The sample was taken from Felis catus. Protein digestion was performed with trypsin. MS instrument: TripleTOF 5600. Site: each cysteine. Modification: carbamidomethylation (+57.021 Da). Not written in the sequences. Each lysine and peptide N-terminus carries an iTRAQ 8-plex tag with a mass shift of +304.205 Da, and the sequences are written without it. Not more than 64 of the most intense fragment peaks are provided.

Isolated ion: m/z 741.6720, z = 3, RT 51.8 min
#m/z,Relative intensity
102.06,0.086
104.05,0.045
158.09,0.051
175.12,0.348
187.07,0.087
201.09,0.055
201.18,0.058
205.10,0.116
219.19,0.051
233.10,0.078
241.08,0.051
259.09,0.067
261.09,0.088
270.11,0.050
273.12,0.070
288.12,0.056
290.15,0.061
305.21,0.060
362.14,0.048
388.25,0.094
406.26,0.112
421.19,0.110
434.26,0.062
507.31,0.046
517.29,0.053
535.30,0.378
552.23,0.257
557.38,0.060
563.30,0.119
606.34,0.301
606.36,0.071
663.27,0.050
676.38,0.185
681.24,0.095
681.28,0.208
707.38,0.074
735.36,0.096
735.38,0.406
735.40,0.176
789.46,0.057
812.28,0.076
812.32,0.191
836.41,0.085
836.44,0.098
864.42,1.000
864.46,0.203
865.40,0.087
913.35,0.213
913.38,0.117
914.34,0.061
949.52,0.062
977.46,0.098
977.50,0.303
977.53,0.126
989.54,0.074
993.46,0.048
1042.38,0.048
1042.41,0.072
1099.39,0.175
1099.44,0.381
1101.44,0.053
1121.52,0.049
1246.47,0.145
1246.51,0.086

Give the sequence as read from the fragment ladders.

The precursor at m/z 741.6720 with charge 3+ has a neutral mass of 2221.994 Da.

The y series is read from the C-terminus and starts from water plus a proton (19.018):
y1 175.12: +156.10 = R
y2 290.15: +115.03 = D
y3 421.19: +131.04 = M
y4 552.23: +131.04 = M
y5 681.28: +129.05 = E
y6 812.32: +131.04 = M
y7 913.35: +101.03 = T
The whole peptide (MH+) lies 1309.65 above the last y ion, matching an unresolved gap

b series, reading in from the N-terminus, initial value a proton (1.007):
b1 406.26: +405.25 = T with the terminal +304.21
b2 535.30: +129.04 = E
b3 606.34: +71.04 = A
b4 735.38: +129.04 = E
b5 864.42: +129.04 = E
b6 977.50: +113.08 = L/I

Across the two ladders, b 977.50 to the complement of y 913.35: 333.16 = a gap consistent with F + W

What the steps support is TEAEEL{333.16}TMEMMDR; they leave the rest open. L = Leu or Ile.

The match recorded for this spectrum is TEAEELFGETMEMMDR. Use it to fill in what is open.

333.16: FGE, 333.132 by calculation
Whole peptide: calculated 2221.985 Da, measured 2221.994.

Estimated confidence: 0.99
Peak assignments: 864.42: b5 | 735.38: b4 | 1099.44: y9 | 535.30: b2 | 175.12: y1 | 977.50: b6 | 606.34: b3 | 552.23: y4 | 913.35: y7 | 681.28: y5 | 812.32: y6 | 205.10: internal-FG | 406.26: b1 | 421.19: y3 | 836.44: a5 | 261.09: internal-ME | 187.07: internal-GE | 1246.51: y10 | 102.06: immonium E | 233.10: internal-TM | 1042.41: y8 | 273.12: y2-17 | 259.09: internal-EE | 949.52: a6 | 290.15: y2 | 288.12: internal-GET | 201.09: internal-EA | 517.29: b2-18 | 158.09: y1-17 | 241.08: internal-EE-18 | 663.27: y5-18 | 362.14: internal-ETM | 507.31: a2 | 104.05: immonium M